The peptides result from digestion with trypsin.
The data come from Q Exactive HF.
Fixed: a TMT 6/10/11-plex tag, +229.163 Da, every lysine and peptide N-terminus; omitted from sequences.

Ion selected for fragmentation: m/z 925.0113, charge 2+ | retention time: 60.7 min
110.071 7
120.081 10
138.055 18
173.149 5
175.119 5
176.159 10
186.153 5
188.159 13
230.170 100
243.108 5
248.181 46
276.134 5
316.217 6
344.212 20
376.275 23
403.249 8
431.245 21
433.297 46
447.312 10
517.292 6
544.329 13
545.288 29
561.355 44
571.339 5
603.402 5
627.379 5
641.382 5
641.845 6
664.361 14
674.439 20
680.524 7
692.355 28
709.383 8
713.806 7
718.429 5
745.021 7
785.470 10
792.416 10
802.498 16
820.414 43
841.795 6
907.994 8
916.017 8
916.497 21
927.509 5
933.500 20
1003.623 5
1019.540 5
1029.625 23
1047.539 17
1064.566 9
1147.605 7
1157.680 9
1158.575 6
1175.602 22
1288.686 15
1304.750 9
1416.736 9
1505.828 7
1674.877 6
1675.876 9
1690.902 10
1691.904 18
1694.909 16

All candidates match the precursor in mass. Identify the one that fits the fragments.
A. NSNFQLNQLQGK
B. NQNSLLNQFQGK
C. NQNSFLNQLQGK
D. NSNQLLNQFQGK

It's A: NSNFQLNQLQGK.

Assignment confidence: secure, 99%
Ions assigned:
* 120.081 = immonium F
* 230.170 = tag ion
* 243.108 = int(NQ)
* 276.134 = int(FQ)
* 316.217 = a(1)
* 344.212 = b(1)
* 376.275 = y(1)
* 403.249 = a(2)
* 431.245 = b(2)
* 433.297 = y(2)
* 517.292 = a(3)
* 544.329 = y(3)-NH3
* 545.288 = b(3)
* 561.355 = y(3)
* 664.361 = a(4)
* 674.439 = y(4)
* 692.355 = b(4)
* 785.470 = y(5)-NH3
* 792.416 = a(5)
* 802.498 = y(5)
* 820.414 = b(5)
* 916.017 = precursor-H2O++
* 933.500 = b(6)
* 1019.540 = a(7)
* 1029.625 = y(7)
* 1047.539 = b(7)
* 1147.605 = a(8)
* 1157.680 = y(8)
* 1158.575 = b(8)-NH3
* 1175.602 = b(8)
* 1288.686 = b(9)
* 1304.750 = y(9)
* 1416.736 = b(10)
* 1505.828 = y(11)